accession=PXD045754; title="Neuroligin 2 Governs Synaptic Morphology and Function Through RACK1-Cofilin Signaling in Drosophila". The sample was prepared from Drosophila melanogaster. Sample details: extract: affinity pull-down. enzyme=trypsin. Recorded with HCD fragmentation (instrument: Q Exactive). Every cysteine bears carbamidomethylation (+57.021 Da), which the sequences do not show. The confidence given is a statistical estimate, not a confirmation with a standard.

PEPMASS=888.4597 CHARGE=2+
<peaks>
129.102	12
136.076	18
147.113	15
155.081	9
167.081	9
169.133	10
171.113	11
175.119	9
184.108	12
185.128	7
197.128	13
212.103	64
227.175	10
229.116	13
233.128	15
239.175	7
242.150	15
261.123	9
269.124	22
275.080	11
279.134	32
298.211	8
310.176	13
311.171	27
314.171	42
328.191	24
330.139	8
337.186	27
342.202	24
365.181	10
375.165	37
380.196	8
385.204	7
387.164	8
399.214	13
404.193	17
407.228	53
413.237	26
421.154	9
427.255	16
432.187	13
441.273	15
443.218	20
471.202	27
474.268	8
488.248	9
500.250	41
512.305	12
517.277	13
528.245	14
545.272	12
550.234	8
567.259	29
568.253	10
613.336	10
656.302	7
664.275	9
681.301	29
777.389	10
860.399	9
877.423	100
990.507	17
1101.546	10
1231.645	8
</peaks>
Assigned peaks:
129.10 y1-H2O
136.08 imm. Y
147.11 y1
171.11 b2
269.12 internal GPN
310.18 y2
311.17 internal PVN
365.18 b4-NH3
375.17 internal PNY
407.23 y3
421.15 internal CPY
432.19 internal GPNY
471.20 internal PVNC
488.25 internal PNYL
517.28 a5
528.25 b5-NH3
545.27 b5
550.23 y4-NH3
567.26 y4
568.25 internal PVNCP
664.28 y5-NH3
681.30 y5
860.40 y7-NH3
877.42 y7
990.51 y8
1101.55 y9-NH3
1231.65 y10
Candidate sequences:
  LGPNYLQIPVNCPYK [confident]
Modified residues: only the fixed ones
Formula: C82H126N20O22S
Calculated monoisotopic mass: 1774.9076 Da
Bond coverage: 9 of 14
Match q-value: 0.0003
From protein: Catalase (Cat, P17336)
Location: 364-378
Residues the ladder does not order: L1-G2, P3-Y5, L6-Q7, P9-V10